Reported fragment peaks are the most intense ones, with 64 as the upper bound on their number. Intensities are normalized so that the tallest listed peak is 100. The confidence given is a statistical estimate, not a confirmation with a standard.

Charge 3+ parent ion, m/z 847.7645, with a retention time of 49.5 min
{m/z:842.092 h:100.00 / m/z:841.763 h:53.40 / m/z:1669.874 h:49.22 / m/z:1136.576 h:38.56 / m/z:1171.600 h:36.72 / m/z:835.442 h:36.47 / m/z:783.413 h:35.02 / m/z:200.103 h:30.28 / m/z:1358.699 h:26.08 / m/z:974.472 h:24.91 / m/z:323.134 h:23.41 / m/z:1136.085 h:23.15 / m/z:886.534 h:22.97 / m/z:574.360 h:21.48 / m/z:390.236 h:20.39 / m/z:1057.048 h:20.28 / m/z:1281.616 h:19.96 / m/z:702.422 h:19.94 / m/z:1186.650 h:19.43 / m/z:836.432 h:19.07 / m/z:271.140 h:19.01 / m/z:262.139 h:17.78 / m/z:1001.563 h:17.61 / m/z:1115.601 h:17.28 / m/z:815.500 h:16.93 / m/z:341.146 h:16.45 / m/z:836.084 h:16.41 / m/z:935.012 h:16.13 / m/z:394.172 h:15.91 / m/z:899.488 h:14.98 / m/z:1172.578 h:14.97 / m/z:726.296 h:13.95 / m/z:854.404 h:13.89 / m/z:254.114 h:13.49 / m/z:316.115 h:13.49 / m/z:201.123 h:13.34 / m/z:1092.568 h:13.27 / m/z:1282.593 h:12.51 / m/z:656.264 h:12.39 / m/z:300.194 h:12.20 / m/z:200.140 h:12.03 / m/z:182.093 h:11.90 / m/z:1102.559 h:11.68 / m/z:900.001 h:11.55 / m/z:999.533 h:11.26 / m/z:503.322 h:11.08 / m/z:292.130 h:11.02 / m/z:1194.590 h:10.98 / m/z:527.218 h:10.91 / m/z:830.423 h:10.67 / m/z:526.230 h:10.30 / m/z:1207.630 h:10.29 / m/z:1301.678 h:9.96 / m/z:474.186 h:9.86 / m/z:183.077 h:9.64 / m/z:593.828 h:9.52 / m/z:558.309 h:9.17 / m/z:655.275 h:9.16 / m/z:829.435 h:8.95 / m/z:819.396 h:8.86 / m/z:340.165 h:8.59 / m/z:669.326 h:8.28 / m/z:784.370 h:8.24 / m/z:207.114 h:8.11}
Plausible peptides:
1) QAASADEAKPTLGDANDALQALKDK (0.99)
Mods: none
Molecular formula: C106H177N31O41
Theoretical neutral mass: 2540.2718 Da
Error: -0.1 ppm
Bond coverage: 20 of 24
Precursor neutral mass: 2540.272 Da
Stretches of unproven order: Q1-A2, P10-L12, D24-K25
Ion assignments:
842.092: p-NH3^3
841.763: p-H2O^3
1669.874: y16
1171.600: y23^2
835.442: y16^2
200.103: b2
1358.699: y13
1136.085: y22^2
886.534: y8
574.360: y5
390.236: y3
1057.048: y20^2
702.422: y6
1186.650: y11
271.140: b3
262.139: y2
1001.563: y9
1115.601: y10
815.500: y7
341.146: b4-NH3
935.012: y18^2
899.488: y17^2
726.296: b8-H2O
854.404: b9-H2O
254.114: b3-NH3
316.115: int. ADE
1092.568: y21^2
656.264: b7-NH3
200.140: int. AK
182.093: b2-H2O
999.533: y19^2
503.322: y4
527.218: b6-NH3
526.230: b6-H2O
1301.678: y12
183.077: b2-NH3
593.828: y11^2
558.309: y10^2
655.275: b7-H2O
340.165: b4-H2O
669.326: b14-H2O^2

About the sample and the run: The sample derives from Maribacter sp. MAR_2009_72. Sample conditions: strain: MAR_2009_72 (DSM 29384); material: cells; medium: HaHa_100V with 0.3 g/L casamino acids; treatment: galactose; dose: 2 g/L; time: harvest at OD600 0.25. Digest: trypsin. Fragmentation was carried out by HCD, with Q Exactive HF as the instrument.